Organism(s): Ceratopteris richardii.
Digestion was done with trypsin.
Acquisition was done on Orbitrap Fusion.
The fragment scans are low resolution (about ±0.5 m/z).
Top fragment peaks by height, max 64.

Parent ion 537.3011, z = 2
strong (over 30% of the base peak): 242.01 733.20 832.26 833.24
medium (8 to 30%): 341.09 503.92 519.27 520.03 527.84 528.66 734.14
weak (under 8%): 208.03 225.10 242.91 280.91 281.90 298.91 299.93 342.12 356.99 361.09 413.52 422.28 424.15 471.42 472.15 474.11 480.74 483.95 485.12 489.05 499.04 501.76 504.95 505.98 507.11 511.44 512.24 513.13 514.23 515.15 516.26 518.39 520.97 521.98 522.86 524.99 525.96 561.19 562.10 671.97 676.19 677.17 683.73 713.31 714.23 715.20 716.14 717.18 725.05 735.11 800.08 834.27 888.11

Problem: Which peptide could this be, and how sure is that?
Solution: LQVGDSLSVR
Assignment confidence: 99%

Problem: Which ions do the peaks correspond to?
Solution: 242.01 b2; 341.09 b3; 361.09 y3; 513.13 b5; 527.84 parent-H2O++; 561.19 y5; 562.10 y5 13C; 676.19 y6; 677.17 y6 13C; 713.31 b7; 715.20 y7-H2O; 733.20 y7; 734.14 y7 13C; 832.26 y8; 833.24 y8 13C

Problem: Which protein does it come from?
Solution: cytochrome-b5 reductase (KP509_23G019400, A0A8T2RZL8), residues 136 to 145 (not unique: other genes encoding it, 1).

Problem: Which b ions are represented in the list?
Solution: b2, b3, b5 and b7.

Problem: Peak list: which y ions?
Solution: y3, y5, y6, y7 and y8.